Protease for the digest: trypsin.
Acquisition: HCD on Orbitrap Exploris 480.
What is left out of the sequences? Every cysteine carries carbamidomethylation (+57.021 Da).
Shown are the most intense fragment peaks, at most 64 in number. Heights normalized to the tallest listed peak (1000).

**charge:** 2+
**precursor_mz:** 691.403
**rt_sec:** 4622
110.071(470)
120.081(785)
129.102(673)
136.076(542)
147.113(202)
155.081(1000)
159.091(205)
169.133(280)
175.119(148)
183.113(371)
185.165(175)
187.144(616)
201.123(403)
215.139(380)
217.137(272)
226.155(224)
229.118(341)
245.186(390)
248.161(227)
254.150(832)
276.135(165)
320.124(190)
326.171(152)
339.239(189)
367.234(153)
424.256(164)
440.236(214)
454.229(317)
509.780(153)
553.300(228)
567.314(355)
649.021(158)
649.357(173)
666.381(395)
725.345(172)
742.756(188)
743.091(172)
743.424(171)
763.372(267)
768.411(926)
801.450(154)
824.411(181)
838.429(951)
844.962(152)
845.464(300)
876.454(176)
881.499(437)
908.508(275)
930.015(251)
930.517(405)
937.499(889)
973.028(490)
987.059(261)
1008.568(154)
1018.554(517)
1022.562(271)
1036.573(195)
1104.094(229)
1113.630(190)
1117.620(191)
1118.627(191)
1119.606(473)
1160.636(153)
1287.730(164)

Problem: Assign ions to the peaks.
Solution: 245.186 = y2; 326.171 = internal-PEV; 454.229 = internal-PEVQ; 553.300 = internal-PEVQV; 567.314 = b5; 649.357 = b6-NH3; 666.381 = b6; 838.429 = b8; 937.499 = b9; 1008.568 = a10; 1018.554 = b10-H2O; 1036.573 = b10; 1119.606 = b11-H2O

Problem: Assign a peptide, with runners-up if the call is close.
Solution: IPEVQVGDVVTLL (firm, 99%)

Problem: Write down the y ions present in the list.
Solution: y2.

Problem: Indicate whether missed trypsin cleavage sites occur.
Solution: No.

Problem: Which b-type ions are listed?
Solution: b5, b6, b8, b9 and b10.